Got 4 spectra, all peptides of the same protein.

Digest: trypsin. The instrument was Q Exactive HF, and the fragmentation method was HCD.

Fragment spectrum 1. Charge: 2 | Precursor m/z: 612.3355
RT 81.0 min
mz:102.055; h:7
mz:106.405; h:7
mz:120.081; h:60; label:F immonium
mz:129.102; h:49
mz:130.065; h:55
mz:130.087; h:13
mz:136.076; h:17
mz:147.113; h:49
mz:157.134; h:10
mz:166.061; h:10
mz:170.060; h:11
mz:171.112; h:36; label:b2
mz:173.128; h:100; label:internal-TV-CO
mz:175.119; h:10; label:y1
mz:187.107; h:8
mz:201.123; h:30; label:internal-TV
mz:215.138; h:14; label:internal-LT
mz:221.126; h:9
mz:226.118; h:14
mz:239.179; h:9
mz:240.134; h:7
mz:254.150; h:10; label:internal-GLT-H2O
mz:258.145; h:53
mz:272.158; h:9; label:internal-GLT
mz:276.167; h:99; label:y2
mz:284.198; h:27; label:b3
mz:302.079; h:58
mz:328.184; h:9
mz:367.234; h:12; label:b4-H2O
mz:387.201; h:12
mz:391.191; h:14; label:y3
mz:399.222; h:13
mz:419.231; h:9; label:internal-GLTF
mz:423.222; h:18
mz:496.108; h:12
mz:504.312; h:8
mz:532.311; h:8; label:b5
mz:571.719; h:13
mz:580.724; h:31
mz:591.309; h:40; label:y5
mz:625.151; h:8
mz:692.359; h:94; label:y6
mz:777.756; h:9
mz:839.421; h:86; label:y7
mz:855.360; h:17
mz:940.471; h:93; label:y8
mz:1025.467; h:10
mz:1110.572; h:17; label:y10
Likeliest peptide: LGLTFTTVDTR [near certain]

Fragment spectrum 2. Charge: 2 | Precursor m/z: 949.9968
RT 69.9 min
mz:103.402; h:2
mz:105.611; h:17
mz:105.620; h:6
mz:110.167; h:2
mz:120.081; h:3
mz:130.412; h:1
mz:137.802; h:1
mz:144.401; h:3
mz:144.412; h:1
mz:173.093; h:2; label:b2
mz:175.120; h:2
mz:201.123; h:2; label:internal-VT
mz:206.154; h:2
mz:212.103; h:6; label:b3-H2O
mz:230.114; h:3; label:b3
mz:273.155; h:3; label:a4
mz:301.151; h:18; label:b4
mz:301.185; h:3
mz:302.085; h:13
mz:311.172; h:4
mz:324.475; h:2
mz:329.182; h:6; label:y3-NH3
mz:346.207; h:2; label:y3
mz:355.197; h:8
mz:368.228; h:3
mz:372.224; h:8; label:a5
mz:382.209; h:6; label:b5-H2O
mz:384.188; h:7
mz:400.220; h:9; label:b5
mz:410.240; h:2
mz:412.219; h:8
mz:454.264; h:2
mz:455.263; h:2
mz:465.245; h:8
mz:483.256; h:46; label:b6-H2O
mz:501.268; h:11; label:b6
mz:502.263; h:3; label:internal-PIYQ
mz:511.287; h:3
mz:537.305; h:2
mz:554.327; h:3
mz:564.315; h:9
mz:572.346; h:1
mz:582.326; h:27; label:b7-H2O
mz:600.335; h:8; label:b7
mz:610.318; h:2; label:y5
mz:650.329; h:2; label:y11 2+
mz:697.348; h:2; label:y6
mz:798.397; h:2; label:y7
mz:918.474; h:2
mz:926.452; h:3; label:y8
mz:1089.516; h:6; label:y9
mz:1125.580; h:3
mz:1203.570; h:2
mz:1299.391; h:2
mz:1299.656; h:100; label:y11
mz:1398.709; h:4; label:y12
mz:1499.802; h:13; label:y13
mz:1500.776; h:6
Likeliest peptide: ATGAVTVPIYQTSTYAQK [near certain]

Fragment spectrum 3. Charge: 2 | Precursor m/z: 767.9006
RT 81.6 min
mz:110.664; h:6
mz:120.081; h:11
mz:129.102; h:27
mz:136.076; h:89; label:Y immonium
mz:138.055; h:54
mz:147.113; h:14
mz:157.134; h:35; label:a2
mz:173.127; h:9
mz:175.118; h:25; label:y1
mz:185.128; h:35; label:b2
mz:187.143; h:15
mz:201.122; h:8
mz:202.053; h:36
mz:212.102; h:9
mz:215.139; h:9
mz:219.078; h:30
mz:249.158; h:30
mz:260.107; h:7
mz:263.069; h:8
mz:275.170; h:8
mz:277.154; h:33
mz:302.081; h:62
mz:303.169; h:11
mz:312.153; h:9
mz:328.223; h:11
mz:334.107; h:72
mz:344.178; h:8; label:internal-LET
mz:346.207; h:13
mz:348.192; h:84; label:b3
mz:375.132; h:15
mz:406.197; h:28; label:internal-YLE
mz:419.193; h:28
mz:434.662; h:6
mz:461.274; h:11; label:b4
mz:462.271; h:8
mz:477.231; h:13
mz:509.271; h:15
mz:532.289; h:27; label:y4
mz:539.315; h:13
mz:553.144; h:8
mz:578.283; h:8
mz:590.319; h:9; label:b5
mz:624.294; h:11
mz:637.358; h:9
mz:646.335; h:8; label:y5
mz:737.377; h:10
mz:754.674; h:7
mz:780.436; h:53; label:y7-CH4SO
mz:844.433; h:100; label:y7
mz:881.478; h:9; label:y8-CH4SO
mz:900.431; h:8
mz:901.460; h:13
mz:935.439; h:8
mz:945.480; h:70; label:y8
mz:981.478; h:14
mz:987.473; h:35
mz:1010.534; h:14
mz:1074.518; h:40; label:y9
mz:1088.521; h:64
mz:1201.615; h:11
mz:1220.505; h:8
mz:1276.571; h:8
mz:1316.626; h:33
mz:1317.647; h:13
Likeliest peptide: AIYLETPTNPLM[Oxidation]R [near certain]
Another precursor seems to contribute: AM[Oxidation]DITSYLDYAQK (2+, m/z 767.86): y1 147.113, b2 219.078, y2 275.170, b3 334.107, y3 346.207, y4 509.271, y5 624.294, y6 737.377, y8 987.473, y9 1088.521, y10 1201.615, y11 1316.626

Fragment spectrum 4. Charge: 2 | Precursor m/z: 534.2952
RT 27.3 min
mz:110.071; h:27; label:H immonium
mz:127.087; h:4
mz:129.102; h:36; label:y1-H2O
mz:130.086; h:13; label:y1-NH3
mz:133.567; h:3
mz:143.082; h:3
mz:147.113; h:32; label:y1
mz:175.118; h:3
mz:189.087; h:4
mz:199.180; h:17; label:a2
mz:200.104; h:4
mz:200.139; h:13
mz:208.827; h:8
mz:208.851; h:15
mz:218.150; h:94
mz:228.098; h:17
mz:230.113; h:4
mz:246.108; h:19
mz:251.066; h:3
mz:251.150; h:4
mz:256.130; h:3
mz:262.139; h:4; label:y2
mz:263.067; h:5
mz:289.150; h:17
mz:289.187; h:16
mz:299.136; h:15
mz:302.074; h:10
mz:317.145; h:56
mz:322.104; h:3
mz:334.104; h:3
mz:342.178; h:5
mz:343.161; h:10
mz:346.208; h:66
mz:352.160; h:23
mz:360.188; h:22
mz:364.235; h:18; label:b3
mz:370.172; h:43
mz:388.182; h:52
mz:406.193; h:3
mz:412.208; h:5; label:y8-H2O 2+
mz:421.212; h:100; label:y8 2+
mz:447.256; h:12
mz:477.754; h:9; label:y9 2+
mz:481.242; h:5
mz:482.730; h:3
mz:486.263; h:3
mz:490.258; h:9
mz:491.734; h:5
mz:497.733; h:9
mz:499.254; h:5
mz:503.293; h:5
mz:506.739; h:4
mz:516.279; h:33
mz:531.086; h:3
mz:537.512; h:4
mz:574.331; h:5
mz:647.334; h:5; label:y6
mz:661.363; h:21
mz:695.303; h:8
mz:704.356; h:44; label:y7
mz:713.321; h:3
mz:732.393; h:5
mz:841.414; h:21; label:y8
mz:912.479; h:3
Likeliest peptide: LIHGGISQDK [near certain]

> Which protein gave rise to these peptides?
Cystathionine gamma-synthase (BSQ49_06490, A0A3S6QPD6, Liquorilactobacillus hordei).

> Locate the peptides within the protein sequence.
LIHGGISQDK (7-16), ATGAVTVPIYQTSTYAQK (17-34), LGLTFTTVDTR (112-122), AIYLETPTNPLMR (137-149).

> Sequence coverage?
Sequence coverage is 14% (52 of 381 residues).